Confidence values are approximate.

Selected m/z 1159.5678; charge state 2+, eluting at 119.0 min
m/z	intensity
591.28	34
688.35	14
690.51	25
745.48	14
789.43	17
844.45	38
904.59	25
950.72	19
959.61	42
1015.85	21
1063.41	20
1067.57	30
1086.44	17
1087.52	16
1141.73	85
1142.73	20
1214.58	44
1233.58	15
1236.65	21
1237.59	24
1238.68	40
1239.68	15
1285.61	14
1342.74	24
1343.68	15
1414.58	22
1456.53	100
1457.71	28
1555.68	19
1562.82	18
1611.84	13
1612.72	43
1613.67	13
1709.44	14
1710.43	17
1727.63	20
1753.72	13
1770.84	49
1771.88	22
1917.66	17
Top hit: MGVIFGTGVNGAFYDVVSDIEK (99%)
PTMs: none | Monoisotopic mass: 2317.1300 Da | Error: -3.9 ppm | Backbone bonds with an ion: 14 of 21 | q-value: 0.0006 | Source protein: Hexokinase-1 (HXK1, P04806) | Protein positions: 228-249 | Organism: Saccharomyces cerevisiae | Neutral mass: 2317.121 Da
Fragment assignments: 591.28 is y5, 688.35 is b7-18, 690.51 is y6, 745.48 is b8-18, 789.43 is y7, 844.45 is b9-18, 904.59 is y8, 950.72 is y18-18^2, 959.61 is y18^2, 1015.85 is y19^2, 1067.57 is y9, 1086.44 is b12-18, 1214.58 is y10, 1233.58 is b13-18, 1285.61 is y11, 1342.74 is y12, 1343.68 is y12+i, 1414.58 is b14, 1456.53 is y13, 1457.71 is y13+i, 1555.68 is y14, 1611.84 is b16-17, 1612.72 is y15, 1613.67 is y15+i, 1727.63 is b17, 1753.72 is y17-17, 1770.84 is y17, 1771.88 is y17+i, 1917.66 is y18

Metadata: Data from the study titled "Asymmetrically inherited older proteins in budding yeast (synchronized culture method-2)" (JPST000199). Organism: Saccharomyces cerevisiae. The sample: run type: fraction series; material: mother cells; time: one synchronized cell cycle from virgin G1 cells; fraction: 3. Cleaved with trypsin. Acquisition was done on LTQ Orbitrap. Fragment masses are of low resolution, good to about 0.5 m/z.